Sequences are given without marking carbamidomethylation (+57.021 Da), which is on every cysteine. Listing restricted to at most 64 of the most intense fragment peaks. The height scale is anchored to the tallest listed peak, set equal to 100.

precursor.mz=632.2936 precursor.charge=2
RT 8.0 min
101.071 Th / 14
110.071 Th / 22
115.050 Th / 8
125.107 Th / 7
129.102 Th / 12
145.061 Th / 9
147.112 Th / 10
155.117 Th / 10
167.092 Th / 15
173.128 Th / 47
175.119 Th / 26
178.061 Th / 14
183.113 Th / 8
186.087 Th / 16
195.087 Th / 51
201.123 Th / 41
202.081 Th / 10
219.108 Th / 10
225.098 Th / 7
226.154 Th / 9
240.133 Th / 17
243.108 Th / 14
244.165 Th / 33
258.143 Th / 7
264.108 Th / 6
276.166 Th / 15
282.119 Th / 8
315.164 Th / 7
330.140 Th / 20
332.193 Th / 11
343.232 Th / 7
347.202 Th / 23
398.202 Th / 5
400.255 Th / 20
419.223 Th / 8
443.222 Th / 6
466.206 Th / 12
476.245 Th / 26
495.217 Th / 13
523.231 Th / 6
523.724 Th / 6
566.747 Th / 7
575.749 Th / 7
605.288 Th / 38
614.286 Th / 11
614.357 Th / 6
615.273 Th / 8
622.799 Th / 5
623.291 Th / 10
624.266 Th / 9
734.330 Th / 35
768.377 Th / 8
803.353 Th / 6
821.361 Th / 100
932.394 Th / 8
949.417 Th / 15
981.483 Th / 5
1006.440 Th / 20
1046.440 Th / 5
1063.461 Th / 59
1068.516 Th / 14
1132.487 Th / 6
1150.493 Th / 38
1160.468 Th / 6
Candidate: LSGGQSEEEATR
Est. probability: 99%
Alternative assignments: none close
Modified residues: none
Mass error: -1.0 ppm
Explained intensity: 67%
Precursor neutral mass: 1262.573 Da
Cleavage: one end was not made by the enzyme
Residues whose order the peaks leave open: none
Assignments:
| m/z | ion |
|---|---|
| 821.361 | y7 |
| 1063.461 | y10 |
| 173.128 | a2 |
| 201.123 | b2 |
| 605.288 | y5 |
| 1150.493 | y11 |
| 734.330 | y6 |
| 476.245 | y4 |
| 175.119 | y1 |
| 347.202 | y3 |
| 1006.440 | y9 |
| 330.140 | int. SGGQ |
| 240.133 | b3-H2O |
| 186.087 | int. GQ |
| 949.417 | y8 |
| 276.166 | y2 |
| 101.071 | immonium Q |
| 243.108 | int. GGQ |
| 466.206 | y8-H2O++ |
| 202.081 | int. SGG |
| 623.291 | prec-H2O++ |
| 145.061 | int. SG |
| 183.113 | b2-H2O |
| 115.050 | int. GG |
| 932.394 | y8-NH3 |
| 575.749 | y11++ |
| 566.747 | y11-H2O++ |
| 258.143 | b3 |
| 315.164 | b4 |
| 523.231 | y10-H2O++ |
| 523.724 | y10-NH3++ |
| 1132.487 | y11-H2O |
| 443.222 | b5 |
| 803.353 | y7-H2O |
| 1046.440 | y10-NH3 |

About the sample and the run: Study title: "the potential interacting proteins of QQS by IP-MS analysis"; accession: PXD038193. Organism: Arabidopsis thaliana. Recorded for this sample: material: anthers; time: flower stage 12-15; genotype: QQS overexpression (35S:QQS-Flag); extract: anti-FLAG immunoprecipitation. Proteolytic enzyme: trypsin. The spectra come from LTQ, and fragmentation was by HCD.